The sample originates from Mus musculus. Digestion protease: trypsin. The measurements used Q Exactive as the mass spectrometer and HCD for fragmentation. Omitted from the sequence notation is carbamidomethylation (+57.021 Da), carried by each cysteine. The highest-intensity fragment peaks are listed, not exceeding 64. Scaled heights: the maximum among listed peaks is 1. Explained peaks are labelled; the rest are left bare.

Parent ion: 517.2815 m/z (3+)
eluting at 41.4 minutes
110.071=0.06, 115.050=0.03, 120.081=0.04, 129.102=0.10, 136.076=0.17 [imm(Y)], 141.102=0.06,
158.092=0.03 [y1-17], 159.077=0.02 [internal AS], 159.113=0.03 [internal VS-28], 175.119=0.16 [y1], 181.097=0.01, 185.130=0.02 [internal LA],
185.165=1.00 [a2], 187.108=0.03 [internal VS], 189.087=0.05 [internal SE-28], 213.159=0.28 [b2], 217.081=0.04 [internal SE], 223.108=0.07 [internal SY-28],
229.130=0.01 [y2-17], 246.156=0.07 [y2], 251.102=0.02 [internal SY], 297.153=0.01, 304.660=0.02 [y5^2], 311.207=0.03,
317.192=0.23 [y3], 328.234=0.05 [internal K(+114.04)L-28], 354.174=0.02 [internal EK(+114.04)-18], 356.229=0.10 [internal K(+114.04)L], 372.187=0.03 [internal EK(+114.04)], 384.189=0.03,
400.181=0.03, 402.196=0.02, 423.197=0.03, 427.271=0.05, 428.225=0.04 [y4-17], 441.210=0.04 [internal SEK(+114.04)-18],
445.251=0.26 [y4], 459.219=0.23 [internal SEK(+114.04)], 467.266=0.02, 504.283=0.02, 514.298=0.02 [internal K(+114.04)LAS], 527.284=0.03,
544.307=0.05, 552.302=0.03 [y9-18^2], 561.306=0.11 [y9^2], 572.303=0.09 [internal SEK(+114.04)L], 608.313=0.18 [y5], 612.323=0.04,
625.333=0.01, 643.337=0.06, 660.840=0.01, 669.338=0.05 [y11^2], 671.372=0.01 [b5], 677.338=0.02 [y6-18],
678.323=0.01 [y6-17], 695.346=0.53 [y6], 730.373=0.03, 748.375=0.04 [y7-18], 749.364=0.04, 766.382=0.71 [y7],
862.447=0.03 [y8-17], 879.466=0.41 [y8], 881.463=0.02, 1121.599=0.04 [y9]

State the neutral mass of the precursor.
In daltons, 1548.823, from (m/z − 1.00728) × 3.

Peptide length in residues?
13 residues.

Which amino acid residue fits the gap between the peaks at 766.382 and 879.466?
The gap equals 113.084 and corresponds to leucine or isoleucine (L/I), which has a residue mass of 113.084.

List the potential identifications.
LVSEK(+114.04)LASYQAAR - 99%

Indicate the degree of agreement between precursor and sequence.
theoretical_mz=517.2826; error=-2.1 ppm.

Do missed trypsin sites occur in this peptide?
There are none.

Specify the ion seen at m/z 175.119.
The peak at m/z 175.119 is y1: the last residue (R), charge 1+.